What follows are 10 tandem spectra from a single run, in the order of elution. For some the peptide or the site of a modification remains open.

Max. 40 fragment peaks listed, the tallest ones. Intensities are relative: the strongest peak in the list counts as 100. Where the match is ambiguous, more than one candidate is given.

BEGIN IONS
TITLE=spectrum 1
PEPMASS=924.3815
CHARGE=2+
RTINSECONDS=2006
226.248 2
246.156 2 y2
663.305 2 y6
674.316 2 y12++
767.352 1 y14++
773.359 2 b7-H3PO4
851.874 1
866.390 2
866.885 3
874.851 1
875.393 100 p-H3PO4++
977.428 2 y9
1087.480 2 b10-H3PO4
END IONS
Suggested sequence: FS[Phospho]ADRVDAQDNSSEAR
Conf.: 90%

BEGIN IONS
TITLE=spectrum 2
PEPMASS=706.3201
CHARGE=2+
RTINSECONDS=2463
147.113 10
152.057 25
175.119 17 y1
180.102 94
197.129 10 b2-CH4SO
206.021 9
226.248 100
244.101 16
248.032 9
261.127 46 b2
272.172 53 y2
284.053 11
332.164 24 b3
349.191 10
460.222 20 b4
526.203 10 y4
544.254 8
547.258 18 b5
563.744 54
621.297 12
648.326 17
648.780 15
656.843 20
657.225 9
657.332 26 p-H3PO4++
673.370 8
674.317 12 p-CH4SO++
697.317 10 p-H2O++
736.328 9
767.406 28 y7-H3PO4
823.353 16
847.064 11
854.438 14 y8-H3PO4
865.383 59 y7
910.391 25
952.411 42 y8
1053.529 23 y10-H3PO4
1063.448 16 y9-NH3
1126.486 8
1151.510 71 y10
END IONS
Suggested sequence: IM[Oxidation]AQSPEISS[Phospho]PR
Conf.: 85%
Other contenders: IM[Oxidation]AQSPEIS[Phospho]SPR (confidence 10%)

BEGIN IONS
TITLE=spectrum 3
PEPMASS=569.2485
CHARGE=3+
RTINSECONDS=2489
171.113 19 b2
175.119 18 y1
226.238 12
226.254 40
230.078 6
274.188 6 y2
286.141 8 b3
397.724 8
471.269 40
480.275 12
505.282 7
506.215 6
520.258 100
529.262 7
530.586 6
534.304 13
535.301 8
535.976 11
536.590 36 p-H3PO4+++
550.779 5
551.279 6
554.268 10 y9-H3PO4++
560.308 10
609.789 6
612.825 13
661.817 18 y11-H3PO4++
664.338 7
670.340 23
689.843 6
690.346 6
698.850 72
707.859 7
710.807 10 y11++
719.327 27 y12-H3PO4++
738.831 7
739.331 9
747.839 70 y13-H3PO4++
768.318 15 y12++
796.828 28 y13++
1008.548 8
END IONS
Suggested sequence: LGDSQDRVS[Phospho]QS[Phospho]VVR
Conf.: 85%

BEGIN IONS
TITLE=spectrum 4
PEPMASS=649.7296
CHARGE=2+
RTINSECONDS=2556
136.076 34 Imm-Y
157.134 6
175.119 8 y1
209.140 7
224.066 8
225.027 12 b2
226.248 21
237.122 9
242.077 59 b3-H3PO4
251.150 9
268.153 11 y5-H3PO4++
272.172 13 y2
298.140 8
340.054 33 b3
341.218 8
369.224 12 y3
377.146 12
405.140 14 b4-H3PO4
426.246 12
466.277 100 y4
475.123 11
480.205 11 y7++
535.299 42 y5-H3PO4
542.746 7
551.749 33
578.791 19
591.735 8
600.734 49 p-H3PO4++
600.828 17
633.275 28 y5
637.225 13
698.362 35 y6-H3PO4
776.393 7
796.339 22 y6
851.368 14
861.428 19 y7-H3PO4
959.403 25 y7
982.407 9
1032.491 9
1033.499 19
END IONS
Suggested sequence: S[Phospho]GDYYS[Phospho]PPPR
Conf.: 99%

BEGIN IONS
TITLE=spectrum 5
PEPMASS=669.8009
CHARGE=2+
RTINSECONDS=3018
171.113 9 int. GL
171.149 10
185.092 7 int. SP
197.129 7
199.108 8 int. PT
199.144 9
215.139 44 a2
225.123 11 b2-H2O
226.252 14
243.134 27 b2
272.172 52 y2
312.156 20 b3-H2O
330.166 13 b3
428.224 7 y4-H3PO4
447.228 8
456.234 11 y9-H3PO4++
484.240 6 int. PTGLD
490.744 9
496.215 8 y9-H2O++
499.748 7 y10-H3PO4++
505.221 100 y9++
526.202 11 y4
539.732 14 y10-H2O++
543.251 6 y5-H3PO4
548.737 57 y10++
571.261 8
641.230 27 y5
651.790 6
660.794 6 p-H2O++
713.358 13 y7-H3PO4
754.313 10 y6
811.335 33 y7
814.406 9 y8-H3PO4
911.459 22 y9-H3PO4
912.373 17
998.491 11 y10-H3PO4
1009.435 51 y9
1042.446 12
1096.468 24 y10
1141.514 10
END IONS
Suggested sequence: ELSPTGLDSS[Phospho]PR
Conf.: 90%
Other contenders: ELSPTGLDS[Phospho]SPR (confidence 5%)

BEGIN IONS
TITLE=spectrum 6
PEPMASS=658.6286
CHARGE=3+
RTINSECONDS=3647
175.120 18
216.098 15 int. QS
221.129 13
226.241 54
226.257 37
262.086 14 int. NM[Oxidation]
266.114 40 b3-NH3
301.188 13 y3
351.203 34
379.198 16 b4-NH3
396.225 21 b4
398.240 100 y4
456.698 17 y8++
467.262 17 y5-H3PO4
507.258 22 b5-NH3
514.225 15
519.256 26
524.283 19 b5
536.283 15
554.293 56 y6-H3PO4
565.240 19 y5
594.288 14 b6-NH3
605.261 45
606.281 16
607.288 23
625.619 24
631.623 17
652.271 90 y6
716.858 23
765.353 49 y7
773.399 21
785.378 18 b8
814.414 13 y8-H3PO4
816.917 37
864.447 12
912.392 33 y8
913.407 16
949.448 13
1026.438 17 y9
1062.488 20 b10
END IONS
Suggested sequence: QGPLQSSSYNM[Oxidation]LSS[Phospho]PPGK
Conf.: 99%

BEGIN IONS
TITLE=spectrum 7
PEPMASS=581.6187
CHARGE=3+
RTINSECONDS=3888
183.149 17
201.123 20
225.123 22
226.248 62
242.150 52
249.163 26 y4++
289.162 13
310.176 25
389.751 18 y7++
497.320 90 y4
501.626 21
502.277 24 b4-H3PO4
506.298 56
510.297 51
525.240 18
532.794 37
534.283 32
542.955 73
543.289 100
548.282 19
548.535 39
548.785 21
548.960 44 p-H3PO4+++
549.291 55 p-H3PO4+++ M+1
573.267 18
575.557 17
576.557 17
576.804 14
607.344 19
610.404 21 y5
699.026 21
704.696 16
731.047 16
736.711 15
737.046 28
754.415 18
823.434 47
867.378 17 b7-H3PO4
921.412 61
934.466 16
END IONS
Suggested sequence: RLS[Phospho]YPTS[Phospho]PALPKPR
Conf.: 75%
Other contenders: RLS[Phospho]YPT[Phospho]SPALPKPR (confidence 10%)

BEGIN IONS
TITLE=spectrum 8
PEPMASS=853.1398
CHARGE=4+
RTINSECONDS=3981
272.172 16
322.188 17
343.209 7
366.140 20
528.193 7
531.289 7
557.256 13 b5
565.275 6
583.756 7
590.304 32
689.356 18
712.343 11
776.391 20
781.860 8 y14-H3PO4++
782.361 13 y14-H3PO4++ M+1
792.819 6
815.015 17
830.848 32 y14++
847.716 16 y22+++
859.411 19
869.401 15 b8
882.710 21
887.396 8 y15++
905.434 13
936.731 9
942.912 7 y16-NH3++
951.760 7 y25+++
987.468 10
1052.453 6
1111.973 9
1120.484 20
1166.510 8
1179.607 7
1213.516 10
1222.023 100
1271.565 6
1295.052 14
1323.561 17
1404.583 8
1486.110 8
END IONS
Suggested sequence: VEAEQPSQPAQSQQQLPEGYS[Phospho]PIHSSEYSK
Conf.: 25%
Other contenders: VEAEQPSQPAQSQQQLPEGYSPIHSS[Phospho]EYSK (confidence 15%); VEAEQPSQPAQSQQQLPEGYSPIHSSEYS[Phospho]K (confidence 10%); VEAEQPSQPAQSQQQLPEGYSPIHS[Phospho]SEYSK (confidence 10%)

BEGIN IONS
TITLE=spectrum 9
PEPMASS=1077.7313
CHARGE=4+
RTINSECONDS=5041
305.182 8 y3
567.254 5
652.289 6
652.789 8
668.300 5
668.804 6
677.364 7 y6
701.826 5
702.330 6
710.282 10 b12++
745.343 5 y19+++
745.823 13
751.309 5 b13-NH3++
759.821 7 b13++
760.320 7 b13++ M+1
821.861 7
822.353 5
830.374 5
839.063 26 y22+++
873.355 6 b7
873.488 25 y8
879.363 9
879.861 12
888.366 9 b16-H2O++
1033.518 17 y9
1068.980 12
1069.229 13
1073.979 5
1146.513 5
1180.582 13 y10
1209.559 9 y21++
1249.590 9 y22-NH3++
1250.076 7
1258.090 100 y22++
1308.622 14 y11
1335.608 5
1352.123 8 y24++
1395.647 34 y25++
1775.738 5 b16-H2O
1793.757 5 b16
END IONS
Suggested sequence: STS[Phospho]FQNKPYDNGVSSTPPSTTHNESQQQFC[Carbamidomethyl]PVC[Carbamidomethyl]LVSAK
Conf.: 30%
Other contenders: S[Phospho]TSFQNKPYDNGVSSTPPSTTHNESQQQFC[Carbamidomethyl]PVC[Carbamidomethyl]LVSAK (confidence 25%); STSFQNKPY[Phospho]DNGVSSTPPSTTHNESQQQFC[Carbamidomethyl]PVC[Carbamidomethyl]LVSAK (confidence 20%); ST[Phospho]SFQNKPYDNGVSSTPPSTTHNESQQQFC[Carbamidomethyl]PVC[Carbamidomethyl]LVSAK (confidence 15%)

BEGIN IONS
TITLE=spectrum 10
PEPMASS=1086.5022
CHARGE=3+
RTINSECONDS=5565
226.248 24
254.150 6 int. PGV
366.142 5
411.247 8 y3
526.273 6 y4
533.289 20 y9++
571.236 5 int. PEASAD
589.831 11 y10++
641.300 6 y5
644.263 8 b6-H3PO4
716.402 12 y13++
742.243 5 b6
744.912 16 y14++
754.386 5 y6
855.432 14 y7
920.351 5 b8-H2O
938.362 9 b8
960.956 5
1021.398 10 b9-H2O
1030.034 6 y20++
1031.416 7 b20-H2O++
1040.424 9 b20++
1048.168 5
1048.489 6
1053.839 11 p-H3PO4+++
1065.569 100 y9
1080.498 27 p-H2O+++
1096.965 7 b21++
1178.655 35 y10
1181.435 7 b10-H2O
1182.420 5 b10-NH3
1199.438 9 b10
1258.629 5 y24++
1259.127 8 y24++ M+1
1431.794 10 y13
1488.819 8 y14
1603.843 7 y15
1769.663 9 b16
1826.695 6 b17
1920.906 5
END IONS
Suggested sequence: ESDRSS[Phospho]PVTC[Carbamidomethyl]PEASADGPGVLPITIDDHVR
Conf.: 55%
Other contenders: ES[Phospho]DRSSPVTC[Carbamidomethyl]PEASADGPGVLPITIDDHVR (confidence 20%); ESDRS[Phospho]SPVTC[Carbamidomethyl]PEASADGPGVLPITIDDHVR (confidence 10%)

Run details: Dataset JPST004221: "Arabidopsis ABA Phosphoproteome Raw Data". Species sampled: Arabidopsis thaliana. The study tracks how the Arabidopsis phosphoproteome responds to abscisic acid over time in shoots and roots. Two-week-old wild-type Col-0 seedlings were treated with 50 µM ABA for 0, 15, 30 and 90 min, with three independent biological replicates per condition. Phosphopeptides enriched by HAMMOC (hydroxy acid-modified metal oxide chromatography); label-free quantification by data-dependent acquisition on a Q Exactive. Sample conditions: strain: Col-0; genotype: wild type; material: shoot; treatment: abscisic acid (ABA); dose: 50 µM; time: 90 min; extract: phosphopeptide enrichment (HAMMOC). enzyme=trypsin. Spectra from Q Exactive, fragmentation method HCD.